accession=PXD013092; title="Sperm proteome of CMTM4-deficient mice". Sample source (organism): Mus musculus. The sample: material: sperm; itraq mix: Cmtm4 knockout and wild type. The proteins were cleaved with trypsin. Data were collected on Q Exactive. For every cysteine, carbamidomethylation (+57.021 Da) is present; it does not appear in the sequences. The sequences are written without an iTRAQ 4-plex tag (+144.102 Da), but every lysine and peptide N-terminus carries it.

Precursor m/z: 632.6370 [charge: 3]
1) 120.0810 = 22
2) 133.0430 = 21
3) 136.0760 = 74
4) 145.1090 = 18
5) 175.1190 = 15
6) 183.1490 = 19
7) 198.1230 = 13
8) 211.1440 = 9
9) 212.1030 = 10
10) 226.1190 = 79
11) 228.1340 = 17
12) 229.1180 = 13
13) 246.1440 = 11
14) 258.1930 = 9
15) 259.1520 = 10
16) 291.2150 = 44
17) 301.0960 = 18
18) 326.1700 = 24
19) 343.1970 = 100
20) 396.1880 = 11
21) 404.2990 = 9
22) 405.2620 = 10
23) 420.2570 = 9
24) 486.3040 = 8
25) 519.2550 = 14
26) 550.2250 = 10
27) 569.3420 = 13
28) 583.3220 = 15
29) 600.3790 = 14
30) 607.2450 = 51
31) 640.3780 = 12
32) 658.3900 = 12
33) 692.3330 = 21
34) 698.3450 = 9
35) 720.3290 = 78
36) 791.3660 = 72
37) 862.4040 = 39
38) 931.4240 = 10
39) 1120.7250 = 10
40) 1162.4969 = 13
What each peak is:
m/z 246.14: y(2)
m/z 343.20: y(3)
m/z 259.15: b(1)
m/z 550.23: b(3)
m/z 607.25: b(4)
m/z 720.33: b(5)
m/z 791.37: b(6)
m/z 862.40: b(7)
m/z 228.13: y(2)-H2O
m/z 229.12: y(2)-NH3
m/z 326.17: y(3)-NH3
m/z 1162.50: b(10)-H2O
m/z 692.33: a(5)
m/z 183.15: PI-CO internal
m/z 198.12: PQ-CO internal
m/z 211.14: PI internal
m/z 226.12: PQ internal
m/z 133.04: imm(C(cam))
m/z 136.08: imm(Y)
m/z 145.11: intact tag
Ranked matches:
1) NMCGLAACASYPIPQV (0.99)
Theoretical neutral mass: 1894.8861 Da
Error: +1.6 ppm
Explained intensity: 72%
Cleavages seen: 8 of 15
Protein match: Pro-cathepsin H (Ctsh, P49935)
Protein positions: 318-333